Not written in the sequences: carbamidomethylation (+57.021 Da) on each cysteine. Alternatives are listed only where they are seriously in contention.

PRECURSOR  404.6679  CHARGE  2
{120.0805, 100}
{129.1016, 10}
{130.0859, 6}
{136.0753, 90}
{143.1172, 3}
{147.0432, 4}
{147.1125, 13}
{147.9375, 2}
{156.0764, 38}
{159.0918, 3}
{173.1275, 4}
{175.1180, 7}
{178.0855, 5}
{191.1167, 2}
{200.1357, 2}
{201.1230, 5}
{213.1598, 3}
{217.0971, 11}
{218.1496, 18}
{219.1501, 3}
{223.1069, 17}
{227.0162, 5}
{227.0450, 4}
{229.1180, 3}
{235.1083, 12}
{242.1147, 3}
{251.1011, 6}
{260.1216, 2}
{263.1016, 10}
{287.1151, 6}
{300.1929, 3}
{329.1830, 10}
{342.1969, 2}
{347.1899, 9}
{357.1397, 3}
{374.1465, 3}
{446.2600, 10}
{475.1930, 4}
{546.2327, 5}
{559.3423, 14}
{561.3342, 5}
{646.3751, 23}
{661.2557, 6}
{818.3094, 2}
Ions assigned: 156.0764 (y1 +H), 287.1151 (y2 +M), 374.1465 (y3 +S), 475.1930 (y4 +T), 546.2327 (y5 +A), 661.2557 (y6 +D), 263.1016 (b2 +FD), 235.1083 (a2), 260.1216 (int(ATS)), 120.0805 (immonium F)
Assignment: FDATSMH (prob. 0.99)
Mods: none
Calculated mass: 807.3221 Da
Explained intensity: 37%
Backbone bonds with an ion: 6 of 6
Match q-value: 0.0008
Source protein: Villin-1 (VIL1, P09327)
Observed mass: 807.321 Da
Order not fixed by the main ion series: none

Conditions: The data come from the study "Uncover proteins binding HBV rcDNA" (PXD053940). Sample from Homo sapiens. Experimental condition: strain: HepG2-NTCP-K7; material: cell extract; time: 5 min; extract: streptavidin bead pull-down, urea elution. Enzyme: trypsin. The mass spectrometer used was Orbitrap Exploris 480, with HCD as the fragmentation method.